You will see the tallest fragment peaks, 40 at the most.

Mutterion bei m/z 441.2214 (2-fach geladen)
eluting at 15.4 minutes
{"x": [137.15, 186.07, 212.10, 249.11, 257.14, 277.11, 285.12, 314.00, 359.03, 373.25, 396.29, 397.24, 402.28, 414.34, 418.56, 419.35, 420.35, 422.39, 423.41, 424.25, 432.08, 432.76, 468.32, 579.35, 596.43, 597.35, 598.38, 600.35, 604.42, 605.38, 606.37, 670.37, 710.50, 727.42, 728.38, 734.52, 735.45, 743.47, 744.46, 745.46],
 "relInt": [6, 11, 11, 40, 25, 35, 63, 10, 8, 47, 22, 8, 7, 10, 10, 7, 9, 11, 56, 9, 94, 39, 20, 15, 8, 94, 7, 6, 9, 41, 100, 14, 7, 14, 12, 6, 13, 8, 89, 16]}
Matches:
#1 HFEAGQGK[Label:13C(6)15N(2)]	99%
Mods: a heavy SILAC label on K8 | Calculated monoisotopic mass: 880.4283 Da | Mass error: -0.0 ppm | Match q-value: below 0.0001 | Protein's organism: Staphylococcus aureus | Residues whose order the peaks leave open: G5-Q6, G7-K8
Peak annotations:
* 212.10 = y2
* 397.24 = y4
* 468.32 = y5
* 597.35 = y6
* 744.46 = y7
* 285.12 = b2
* 414.34 = b3
* 670.37 = b6
* 137.15 = y1-H2O
* 579.35 = y6-H2O
* 396.29 = b3-H2O
* 257.14 = a2
* 727.42 = b7 or y7-NH3
* 432.08 = precursor-H2O(2+)
* 598.38 = y6 isotope
* 745.46 = y7 isotope

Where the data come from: Source species: Staphylococcus aureus subsp. aureus str. Newman. Digestion: trypsin. Ions fragmented via CID. MS2 resolution: low (0.5 m/z tolerance).